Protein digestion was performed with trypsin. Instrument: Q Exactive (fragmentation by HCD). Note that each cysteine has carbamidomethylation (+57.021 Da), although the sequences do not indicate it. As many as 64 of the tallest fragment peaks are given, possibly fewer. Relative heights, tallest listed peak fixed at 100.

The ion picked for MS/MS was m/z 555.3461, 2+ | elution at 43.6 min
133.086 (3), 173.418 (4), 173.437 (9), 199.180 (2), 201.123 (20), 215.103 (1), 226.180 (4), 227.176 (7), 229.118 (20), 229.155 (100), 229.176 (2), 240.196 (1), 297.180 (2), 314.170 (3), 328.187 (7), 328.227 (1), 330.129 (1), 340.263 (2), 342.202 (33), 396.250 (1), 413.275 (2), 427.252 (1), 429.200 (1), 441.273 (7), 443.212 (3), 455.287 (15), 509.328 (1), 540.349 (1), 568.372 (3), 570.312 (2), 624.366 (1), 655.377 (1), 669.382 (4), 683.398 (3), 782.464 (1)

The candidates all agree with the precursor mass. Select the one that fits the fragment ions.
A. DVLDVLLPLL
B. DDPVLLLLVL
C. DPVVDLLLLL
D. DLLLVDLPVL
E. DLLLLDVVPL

Pick E, DLLLLDVVPL.

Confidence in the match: 99%
Peak annotations:
mz,ion
199.180,internal LL-CO
201.123,a2
215.103,internal DV
227.176,internal LL
229.118,b2
229.155,y2
314.170,internal DVV
328.187,internal LDV
328.227,y3
342.202,b3
441.273,internal LLDV
455.287,b4
568.372,b5
683.398,b6
782.464,b7